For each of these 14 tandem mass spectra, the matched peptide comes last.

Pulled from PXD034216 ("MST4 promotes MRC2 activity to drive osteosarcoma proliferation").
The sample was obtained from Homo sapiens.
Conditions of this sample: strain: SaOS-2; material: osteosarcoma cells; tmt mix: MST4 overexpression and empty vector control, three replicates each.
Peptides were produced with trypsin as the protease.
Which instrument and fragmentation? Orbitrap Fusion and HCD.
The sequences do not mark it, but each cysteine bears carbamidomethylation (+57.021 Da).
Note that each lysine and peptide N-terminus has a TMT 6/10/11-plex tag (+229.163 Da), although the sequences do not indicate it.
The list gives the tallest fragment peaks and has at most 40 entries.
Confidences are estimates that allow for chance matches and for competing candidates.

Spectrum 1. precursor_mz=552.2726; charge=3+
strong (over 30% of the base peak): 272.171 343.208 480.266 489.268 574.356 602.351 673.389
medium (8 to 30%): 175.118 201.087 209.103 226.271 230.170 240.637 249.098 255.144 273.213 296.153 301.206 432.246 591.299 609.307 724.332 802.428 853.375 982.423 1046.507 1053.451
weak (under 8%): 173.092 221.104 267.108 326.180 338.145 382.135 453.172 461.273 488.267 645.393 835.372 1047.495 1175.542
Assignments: {"y1 +R": 175.118, "y2 +P": 272.171, "y3 +A": 343.208, "y4 +H": 480.266, "y4^2+": 240.637, "y5 +E": 609.307, "y6 +D": 724.332, "y7 +E": 853.375, "y8 +E": 982.423, "y9 +A": 1053.451, "b1 +A": 301.206, "b2 +M": 432.246, "b3 +G": 489.268, "b4 +L": 602.351, "b5 +A": 673.389, "b6 +E": 802.428, "b8 +ED": 1046.507, "b9 +E": 1175.542, "y2-NH3": 255.144, "y3-NH3": 326.180, "y5-H2O": 591.299, "y5-H2O^2+": 296.153, "y7-H2O": 835.372, "a1": 273.213, "a3": 461.273, "a4": 574.356, "a5": 645.393, "internal AE-CO": 173.092, "internal AE": 201.087, "internal HA": 209.103, "internal EH-H2O": 249.098, "internal EH": 267.108, "internal EHA": 338.145, "internal DEH": 382.135, "internal DEHA": 453.172, "cleaved tag": 230.170}
Best hit: AMGLAEEDEHAPR
Probability correct: 99%
Mods: only the fixed ones; Precursor neutral mass: 1653.796 Da; Order not fixed by the main ion series: none

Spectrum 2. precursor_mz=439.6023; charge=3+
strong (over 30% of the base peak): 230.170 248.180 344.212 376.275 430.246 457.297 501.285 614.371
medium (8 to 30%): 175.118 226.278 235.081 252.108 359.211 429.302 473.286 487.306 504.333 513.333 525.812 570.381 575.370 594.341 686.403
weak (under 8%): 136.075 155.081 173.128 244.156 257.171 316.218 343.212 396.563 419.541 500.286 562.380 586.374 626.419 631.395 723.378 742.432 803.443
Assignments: {"y1 +K": 376.275, "y2 +Q": 504.333, "y3 +A": 575.370, "b1 +E": 359.211, "b2 +A": 430.246, "b3 +A": 501.285, "b4 +L": 614.371, "b5 +Q": 742.432, "y2-NH3": 487.306, "y2-NH3^2+": 244.156, "y4-NH3": 686.403, "a3": 473.286, "a4": 586.374, "cleaved tag": 230.170}
Best hit: EAALQAQK
Probability correct: 99%
Mods: only the fixed ones; Precursor neutral mass: 1315.785 Da; Order not fixed by the main ion series: none

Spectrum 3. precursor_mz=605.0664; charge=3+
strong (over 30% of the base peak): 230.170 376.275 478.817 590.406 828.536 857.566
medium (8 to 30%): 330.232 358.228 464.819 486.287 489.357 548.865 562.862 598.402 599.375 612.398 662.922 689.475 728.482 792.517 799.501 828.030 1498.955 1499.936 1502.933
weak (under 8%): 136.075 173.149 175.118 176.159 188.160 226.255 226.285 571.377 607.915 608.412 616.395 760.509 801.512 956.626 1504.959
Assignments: {"y1 +K": 376.275, "y2 +I": 489.357, "y3 +T": 590.406, "y4 +V": 689.475, "y5 +A": 760.509, "y6 +P": 857.566, "y7^2+ +K": 607.915, "y9^2+ +QI": 728.482, "b1 +Q": 358.228, "b2 +Q": 486.287, "b3 +I": 599.375, "b4 +K": 956.626, "b4^2+": 478.817, "b6^2+ +PA": 562.862, "b7^2+ +V": 612.398, "b8^2+ +T": 662.922, "a1": 330.232, "a3": 571.377, "cleaved tag": 230.170, "y7^2+ iso1": 608.412}
Best hit: QQIKPAVTIK
Probability correct: 99%
Mods: only the fixed ones; Precursor neutral mass: 1812.177 Da; Order not fixed by the main ion series: none

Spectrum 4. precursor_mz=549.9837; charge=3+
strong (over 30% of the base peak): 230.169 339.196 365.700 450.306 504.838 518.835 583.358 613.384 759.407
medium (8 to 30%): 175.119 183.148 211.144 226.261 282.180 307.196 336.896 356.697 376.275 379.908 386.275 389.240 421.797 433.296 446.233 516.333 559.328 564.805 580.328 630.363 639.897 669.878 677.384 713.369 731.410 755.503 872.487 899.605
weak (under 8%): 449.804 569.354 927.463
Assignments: {"y1 +K": 376.275, "y2 +G": 433.296, "y3 +M[+15.9949]": 580.328, "y4 +P": 677.384, "y4^2+": 339.196, "b3 +VTE": 559.328, "b4 +A": 630.363, "b5 +E": 759.407, "b6 +I": 872.487, "y3-CH4SO": 516.333, "y4-CH4SO": 613.384, "y4-CH4SO^2+": 307.196, "a5": 731.410, "cleaved tag": 230.169}
Best hit: VTEAEIVPM[+15.9949]GK
Probability correct: 99%
Mods: oxidation on M9; Precursor neutral mass: 1646.929 Da; Order not fixed by the main ion series: V1-E3

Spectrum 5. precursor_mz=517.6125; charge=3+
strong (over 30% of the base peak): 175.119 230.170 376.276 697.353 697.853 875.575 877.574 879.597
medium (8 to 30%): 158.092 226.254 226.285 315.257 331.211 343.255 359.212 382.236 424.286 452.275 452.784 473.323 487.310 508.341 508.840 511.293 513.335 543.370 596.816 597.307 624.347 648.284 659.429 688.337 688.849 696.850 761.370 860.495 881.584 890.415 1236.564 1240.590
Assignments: {"y1 +R": 175.119, "y3^2+ +KE": 331.211, "y5^2+ +LE": 452.275, "y7^2+ +CE": 596.816, "b1 +E": 359.212, "b3 +CE": 648.284, "b4 +L": 761.370, "b5 +E": 890.415, "b6^2+ +K": 624.347, "b7^2+ +E": 688.849, "y1-NH3": 158.092, "cleaved tag": 230.170}
Best hit: ECELEKER
Probability correct: 99%
Mods: only the fixed ones; Precursor neutral mass: 1549.816 Da; Order not fixed by the main ion series: C2-E3

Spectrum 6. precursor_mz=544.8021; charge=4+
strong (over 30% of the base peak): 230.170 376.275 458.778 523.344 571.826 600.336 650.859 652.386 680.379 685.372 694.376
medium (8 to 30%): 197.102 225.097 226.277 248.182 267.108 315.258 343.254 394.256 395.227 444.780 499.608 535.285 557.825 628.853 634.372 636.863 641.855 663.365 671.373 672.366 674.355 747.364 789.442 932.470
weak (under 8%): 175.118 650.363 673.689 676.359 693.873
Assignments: {"y1 +K": 376.275, "y2 +F": 523.344, "y3 +E": 652.386, "y4 +H": 789.442, "y4^2+": 395.227, "b3^2+ +AEK": 394.256, "b4^2+ +E": 458.778, "b6^2+ +PE": 571.826, "b7^2+ +G": 600.336, "b8^2+ +T": 650.859, "b9^2+ +S": 694.376, "y3-H2O": 634.372, "b8-H2O^2+": 641.855, "b9-H2O^2+": 685.372, "internal SH-CO": 197.102, "internal SH": 225.097, "internal HE": 267.108, "cleaved tag": 230.170}
Best hit: AEKEPEGTSHEFK
Probability correct: 99%
Mods: only the fixed ones; Precursor neutral mass: 2175.179 Da; Order not fixed by the main ion series: A1-K3, P5-E6

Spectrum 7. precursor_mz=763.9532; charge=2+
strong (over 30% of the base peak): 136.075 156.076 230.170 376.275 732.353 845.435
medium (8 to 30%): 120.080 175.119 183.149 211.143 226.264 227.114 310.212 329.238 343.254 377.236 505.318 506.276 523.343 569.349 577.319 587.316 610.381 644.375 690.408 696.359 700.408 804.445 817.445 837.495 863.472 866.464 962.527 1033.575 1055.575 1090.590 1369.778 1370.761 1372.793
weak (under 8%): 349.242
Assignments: {"y1 +K": 376.275, "y2 +F": 523.343, "y3 +S": 610.381, "y5 +NL": 837.495, "b1 +F": 377.236, "b2 +E": 506.276, "b3 +A": 577.319, "b4 +L": 690.408, "b5 +N": 804.445, "a1": 349.242, "F immonium": 120.080, "cleaved tag": 230.170}
Best hit: FEALNLSFK
Probability correct: 99%
Mods: only the fixed ones; Precursor neutral mass: 1525.892 Da; Order not fixed by the main ion series: none

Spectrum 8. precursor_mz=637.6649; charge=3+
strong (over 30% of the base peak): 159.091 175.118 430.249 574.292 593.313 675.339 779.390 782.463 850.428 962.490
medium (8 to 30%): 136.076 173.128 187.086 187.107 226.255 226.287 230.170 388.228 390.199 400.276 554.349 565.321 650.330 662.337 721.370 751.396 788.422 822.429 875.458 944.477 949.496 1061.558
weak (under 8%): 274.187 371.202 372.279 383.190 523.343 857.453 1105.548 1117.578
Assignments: {"y1 +R": 175.118, "y2 +V": 274.187, "y3 +N": 388.228, "y5 +GE": 574.292, "y6 +T": 675.339, "y7 +L": 788.422, "y8 +S": 875.458, "y9 +S": 962.490, "y10 +V": 1061.558, "b2 +AE": 430.249, "b3 +Y": 593.313, "b4 +W": 779.390, "b5 +A": 850.428, "b6 +V": 949.496, "y3-NH3": 371.202, "y8-H2O": 857.453, "y9-H2O": 944.477, "b8-H2O": 1105.548, "a3": 565.321, "a4": 751.396, "a5": 822.429, "internal VS": 187.107, "Y immonium": 136.076, "W immonium": 159.091, "cleaved tag": 230.170}
Best hit: AEYWAVSSLTGENVR
Probability correct: 99%
Mods: only the fixed ones; Precursor neutral mass: 1909.973 Da; Order not fixed by the main ion series: A1-E2, G11-E12

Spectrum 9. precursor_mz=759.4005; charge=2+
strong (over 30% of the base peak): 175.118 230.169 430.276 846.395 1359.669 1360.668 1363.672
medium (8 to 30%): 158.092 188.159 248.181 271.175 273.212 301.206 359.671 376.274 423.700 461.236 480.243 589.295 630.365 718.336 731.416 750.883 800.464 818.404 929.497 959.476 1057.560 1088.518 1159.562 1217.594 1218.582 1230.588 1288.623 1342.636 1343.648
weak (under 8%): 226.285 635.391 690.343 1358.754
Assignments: {"y1 +R": 175.118, "y4 +AAL": 430.276, "y7 +QIE": 800.464, "y8 +E": 929.497, "y9 +Q": 1057.560, "y10 +C": 1217.594, "b1 +A": 301.206, "b2 +C": 461.236, "b3 +Q": 589.295, "b4 +E": 718.336, "b5 +Q": 846.395, "b6 +I": 959.476, "b7 +E": 1088.518, "b8 +A": 1159.562, "b9 +A": 1230.588, "y1-NH3": 158.092, "y2-NH3": 271.175, "a1": 273.212, "a4": 690.343, "a5": 818.404, "prec-NH3^2+": 750.883, "cleaved tag": 230.169}
Best hit: ACQEQIEAALR
Probability correct: 99%
Mods: only the fixed ones; Precursor neutral mass: 1516.786 Da; Order not fixed by the main ion series: none

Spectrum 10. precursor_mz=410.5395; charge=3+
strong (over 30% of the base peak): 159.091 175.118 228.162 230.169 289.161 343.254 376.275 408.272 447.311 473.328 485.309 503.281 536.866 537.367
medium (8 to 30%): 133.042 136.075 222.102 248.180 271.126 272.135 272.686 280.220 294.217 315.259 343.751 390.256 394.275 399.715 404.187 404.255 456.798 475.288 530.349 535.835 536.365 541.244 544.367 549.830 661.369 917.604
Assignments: {"y1 +R": 175.118, "y2 +N": 289.161, "y3 +D": 404.187, "y4 +H": 541.244, "y4^2+": 271.126, "b1 +I": 343.254, "b2 +C": 503.281, "y2-NH3": 272.135, "a1": 315.259, "a2": 475.288, "a3": 661.369, "C(cam) immonium": 133.042, "W immonium": 159.091, "cleaved tag": 230.169}
Best hit: ICWHDNR
Probability correct: 99%
Mods: only the fixed ones; Precursor neutral mass: 1228.597 Da; Order not fixed by the main ion series: none

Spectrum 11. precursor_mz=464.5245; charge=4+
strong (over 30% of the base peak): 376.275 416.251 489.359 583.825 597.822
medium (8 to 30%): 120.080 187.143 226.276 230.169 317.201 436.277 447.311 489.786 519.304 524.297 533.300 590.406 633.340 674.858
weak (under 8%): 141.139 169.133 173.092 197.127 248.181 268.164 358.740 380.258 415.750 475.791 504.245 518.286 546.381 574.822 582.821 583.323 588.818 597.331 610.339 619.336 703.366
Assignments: {"y1 +K": 376.275, "y2 +L": 489.359, "y3 +T": 590.406, "b2^2+ +KE": 358.740, "b3^2+ +D": 416.251, "b4^2+ +F": 489.786, "b5^2+ +S": 533.300, "b6^2+ +E": 597.822, "b7^2+ +A": 633.340, "b5-H2O^2+": 524.297, "b6-H2O^2+": 588.818, "b8-H2O^2+": 674.858, "internal AT": 173.092, "F immonium": 120.080, "cleaved tag": 230.169}
Best hit: KEDFSEATLK
Probability correct: 99%
Mods: only the fixed ones; Precursor neutral mass: 1854.069 Da; Order not fixed by the main ion series: K1-E2

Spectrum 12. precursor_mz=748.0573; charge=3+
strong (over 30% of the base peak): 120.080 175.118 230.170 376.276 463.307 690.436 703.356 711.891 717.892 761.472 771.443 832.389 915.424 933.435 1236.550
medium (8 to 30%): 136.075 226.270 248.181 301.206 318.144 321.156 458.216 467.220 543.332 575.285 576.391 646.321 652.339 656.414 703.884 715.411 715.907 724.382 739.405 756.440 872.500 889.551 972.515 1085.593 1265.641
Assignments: {"y1 +K": 376.276, "y2 +S": 463.307, "y3 +L": 576.391, "y4 +N": 690.436, "y5 +A": 761.472, "b3 +DTE": 575.285, "b4 +A": 646.321, "b6 +GE": 832.389, "b7 +T": 933.435, "y6-NH3": 872.500, "b7-H2O": 915.424, "b10-H2O": 1236.550, "F immonium": 120.080, "cleaved tag": 230.170}
Best hit: DTEAGETFSSVQANLSK
Probability correct: 99%
Mods: only the fixed ones; Precursor neutral mass: 2241.150 Da; Order not fixed by the main ion series: D1-E3, G5-E6, F8-Q12

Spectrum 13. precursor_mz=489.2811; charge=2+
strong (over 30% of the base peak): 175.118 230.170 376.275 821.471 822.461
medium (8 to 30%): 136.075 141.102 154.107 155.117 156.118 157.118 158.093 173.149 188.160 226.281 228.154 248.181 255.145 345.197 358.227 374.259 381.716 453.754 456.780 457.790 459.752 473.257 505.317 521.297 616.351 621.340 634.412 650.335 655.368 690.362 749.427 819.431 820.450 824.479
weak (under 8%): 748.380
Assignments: {"y1 +R": 175.118, "b5": 690.362, "y1-NH3": 158.093, "cleaved tag": 230.170}
Best hit: SANSTLR
Probability correct: 85%
Mods: only the fixed ones; Precursor neutral mass: 976.548 Da; Order not fixed by the main ion series: S1-T5

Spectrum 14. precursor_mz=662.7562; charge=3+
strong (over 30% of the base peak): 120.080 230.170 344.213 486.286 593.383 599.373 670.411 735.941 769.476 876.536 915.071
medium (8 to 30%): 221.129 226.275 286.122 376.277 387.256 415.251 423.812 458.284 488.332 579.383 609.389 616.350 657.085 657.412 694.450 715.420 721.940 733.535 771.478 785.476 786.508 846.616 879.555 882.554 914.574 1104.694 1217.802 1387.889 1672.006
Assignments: {"y1 +K": 376.277, "y2 +K": 733.535, "y3 +L": 846.616, "y3^2+": 423.812, "y4^2+ +E": 488.332, "y5 +E": 1104.694, "y6 +L": 1217.802, "y6^2+": 609.389, "y8 +AV": 1387.889, "y8^2+": 694.450, "y10^2+ +AI": 786.508, "b1 +N": 344.213, "b2 +A": 415.251, "b3 +A": 486.286, "b4 +I": 599.373, "b5 +A": 670.411, "b6 +V": 769.476, "b7 +L": 882.554, "a2": 387.256, "a3": 458.284, "prec-NH3^3+": 657.085, "cleaved tag": 230.170}
Best hit: NAAIAVLEELKK
Probability correct: 99%
Mods: only the fixed ones; Precursor neutral mass: 1985.247 Da; Order not fixed by the main ion series: none